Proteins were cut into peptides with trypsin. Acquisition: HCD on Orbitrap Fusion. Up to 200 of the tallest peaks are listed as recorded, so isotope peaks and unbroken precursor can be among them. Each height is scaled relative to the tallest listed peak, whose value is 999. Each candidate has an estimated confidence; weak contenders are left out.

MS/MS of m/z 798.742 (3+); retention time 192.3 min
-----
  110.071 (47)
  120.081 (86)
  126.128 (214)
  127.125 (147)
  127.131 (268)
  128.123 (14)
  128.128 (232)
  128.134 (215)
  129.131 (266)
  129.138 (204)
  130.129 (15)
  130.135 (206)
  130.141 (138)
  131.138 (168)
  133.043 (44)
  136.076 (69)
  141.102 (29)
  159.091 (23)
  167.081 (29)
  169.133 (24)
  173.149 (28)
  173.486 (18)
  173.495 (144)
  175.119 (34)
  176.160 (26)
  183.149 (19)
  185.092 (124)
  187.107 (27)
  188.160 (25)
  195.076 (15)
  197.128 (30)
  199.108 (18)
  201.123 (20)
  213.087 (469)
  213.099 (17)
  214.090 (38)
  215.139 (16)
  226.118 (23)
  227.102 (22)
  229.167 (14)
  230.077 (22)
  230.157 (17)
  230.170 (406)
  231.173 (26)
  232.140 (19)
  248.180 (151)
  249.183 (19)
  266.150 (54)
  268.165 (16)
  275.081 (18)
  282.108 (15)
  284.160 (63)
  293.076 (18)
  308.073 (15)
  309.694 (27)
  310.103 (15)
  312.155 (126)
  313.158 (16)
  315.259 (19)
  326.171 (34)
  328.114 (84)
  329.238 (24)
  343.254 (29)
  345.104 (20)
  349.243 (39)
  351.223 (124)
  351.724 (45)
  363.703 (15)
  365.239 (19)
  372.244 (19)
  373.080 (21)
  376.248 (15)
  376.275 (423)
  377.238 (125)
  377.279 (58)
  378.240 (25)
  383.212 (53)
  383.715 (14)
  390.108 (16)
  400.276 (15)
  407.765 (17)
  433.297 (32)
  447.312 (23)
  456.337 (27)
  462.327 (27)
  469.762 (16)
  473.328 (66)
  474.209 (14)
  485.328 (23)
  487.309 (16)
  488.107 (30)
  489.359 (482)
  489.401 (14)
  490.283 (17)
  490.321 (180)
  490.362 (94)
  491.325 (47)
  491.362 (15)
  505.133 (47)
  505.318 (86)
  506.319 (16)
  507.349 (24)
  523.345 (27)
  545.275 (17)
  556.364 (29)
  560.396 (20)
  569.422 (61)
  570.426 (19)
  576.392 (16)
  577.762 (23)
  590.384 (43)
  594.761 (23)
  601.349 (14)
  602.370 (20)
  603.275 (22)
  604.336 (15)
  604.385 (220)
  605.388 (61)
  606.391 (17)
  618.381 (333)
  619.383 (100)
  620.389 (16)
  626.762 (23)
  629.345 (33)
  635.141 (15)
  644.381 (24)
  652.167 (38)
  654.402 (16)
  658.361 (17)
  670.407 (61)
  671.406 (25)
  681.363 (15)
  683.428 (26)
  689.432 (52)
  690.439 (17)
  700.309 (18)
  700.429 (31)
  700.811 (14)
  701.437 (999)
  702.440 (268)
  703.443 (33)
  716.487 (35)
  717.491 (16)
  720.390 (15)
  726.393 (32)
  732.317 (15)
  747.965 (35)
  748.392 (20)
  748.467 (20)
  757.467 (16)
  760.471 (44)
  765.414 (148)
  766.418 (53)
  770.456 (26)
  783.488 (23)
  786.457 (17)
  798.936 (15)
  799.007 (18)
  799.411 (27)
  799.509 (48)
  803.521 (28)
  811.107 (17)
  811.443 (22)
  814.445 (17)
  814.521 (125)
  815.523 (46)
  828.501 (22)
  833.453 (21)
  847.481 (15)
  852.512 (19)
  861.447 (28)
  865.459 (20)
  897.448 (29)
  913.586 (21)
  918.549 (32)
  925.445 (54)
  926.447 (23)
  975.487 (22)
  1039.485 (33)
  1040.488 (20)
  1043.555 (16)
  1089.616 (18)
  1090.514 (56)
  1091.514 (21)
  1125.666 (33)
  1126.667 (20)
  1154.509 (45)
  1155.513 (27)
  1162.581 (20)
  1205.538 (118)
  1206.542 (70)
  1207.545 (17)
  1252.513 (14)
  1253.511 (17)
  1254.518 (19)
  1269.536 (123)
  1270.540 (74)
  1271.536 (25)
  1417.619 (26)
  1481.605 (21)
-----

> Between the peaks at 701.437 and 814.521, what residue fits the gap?
The gap comes to 113.084. The residue that fits is leucine or isoleucine (L/I), residue mass 113.084.

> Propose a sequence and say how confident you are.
{"(tmt)-FLQM(ox)C(cam)NDDPDVLPDLK(tmt)": "high, 99%"}

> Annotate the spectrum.
120.08 imm F, 126.13 reporter, 127.13 reporter, 127.13 reporter, 128.12 reporter, 128.13 reporter, 128.13 reporter, 129.13 reporter, 129.14 reporter, 130.13 reporter, 130.14 reporter, 130.14 reporter, 131.14 reporter, 133.04 imm C(cam), 185.09 internal DP-CO, 213.09 internal DP, 214.09 internal DP isotope, 230.08 internal ND, 230.17 intact tag, 231.17 intact tag isotope, 275.08 internal C(cam)N, 308.07 internal M(ox)C(cam), 312.16 internal PDV, 313.16 internal PDV isotope, 326.17 internal LPD, 328.11 internal DDP, 345.10 internal NDD, 349.24 a1+, 351.22 y4++, 351.72 y4++ isotope, 376.28 y1+, 377.24 b1+, 377.28 y1+ isotope, 378.24 b1+ isotope, 390.11 internal C(cam)ND, 407.77 y5++, 462.33 a2+, 489.36 y2+, 490.32 b2+, 491.33 b2+ isotope, 505.13 internal C(cam)NDD, 590.38 a3+, 601.35 b3-NH3+, 604.39 y3+, 605.39 y3+ isotope, 606.39 y3+ 2nd isotope, 618.38 b3+, 619.38 b3+ isotope, 620.39 b3+ 2nd isotope, 683.43 y4-H2O+, 701.44 y4+, 702.44 y4+ isotope, 703.44 y4+ 2nd isotope, 748.39 b4-NH3+, 765.41 b4+, 766.42 b4+ isotope, 814.52 y5+, 815.52 y5+ isotope, 861.45 b5-CH4SO+, 897.45 a5+, 913.59 y6+, 925.45 b5+, 926.45 b5+ isotope, 975.49 b6-CH4SO+, 1039.49 b6+, 1040.49 b6+ isotope, 1090.51 b7-CH4SO+, 1091.51 b7-CH4SO+ isotope, 1125.67 y8+, 1126.67 y8+ isotope, 1154.51 b7+, 1155.51 b7+ isotope, 1205.54 b8-CH4SO+, 1206.54 b8-CH4SO+ isotope, 1207.55 b8-CH4SO+ 2nd isotope, 1252.51 b8-NH3+, 1253.51 b8-NH3+ isotope, 1254.52 b8-NH3+ 2nd isotope, 1269.54 b8+, 1270.54 b8+ isotope, 1271.54 b8+ 2nd isotope, 1417.62 b10-CH4SO+

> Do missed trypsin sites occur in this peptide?
Count: 0.

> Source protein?
2-oxoglutarate dehydrogenase complex component E1 (A0A480IZC4), residues 813 to 828; the same sequence is also encoded elsewhere (other genes: 3).

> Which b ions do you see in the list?
b1, b2, b3, b4, b5, b6, b7 and b8.